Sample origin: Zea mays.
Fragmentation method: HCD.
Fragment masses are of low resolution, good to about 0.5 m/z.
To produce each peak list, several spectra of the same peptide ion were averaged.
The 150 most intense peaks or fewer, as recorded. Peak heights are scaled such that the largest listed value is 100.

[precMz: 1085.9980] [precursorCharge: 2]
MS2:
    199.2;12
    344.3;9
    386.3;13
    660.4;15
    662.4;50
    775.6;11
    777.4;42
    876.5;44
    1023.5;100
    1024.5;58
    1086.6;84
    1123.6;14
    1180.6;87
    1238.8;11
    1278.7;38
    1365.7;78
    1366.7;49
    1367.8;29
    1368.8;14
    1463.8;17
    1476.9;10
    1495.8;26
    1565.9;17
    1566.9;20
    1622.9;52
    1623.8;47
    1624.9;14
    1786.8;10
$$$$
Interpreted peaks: 386.3 b4; 660.4 b7-NH3; 662.4 y5; 777.4 y6; 876.5 y7; 1023.5 y8; 1024.5 y8 isotope; 1278.7 y11; 1365.7 y12; 1366.7 y12 isotope; 1476.9 y13-H2O; 1565.9 y14; 1566.9 y14 isotope; 1622.9 y15; 1623.8 y15 isotope; 1624.9 b16
Peptide: VAQSYGAESVGVFVDDNEER
How sure: 0.99
Modified residues: none; Elemental formula: C92H139N25O36; Monoisotopic mass: 2169.9815 Da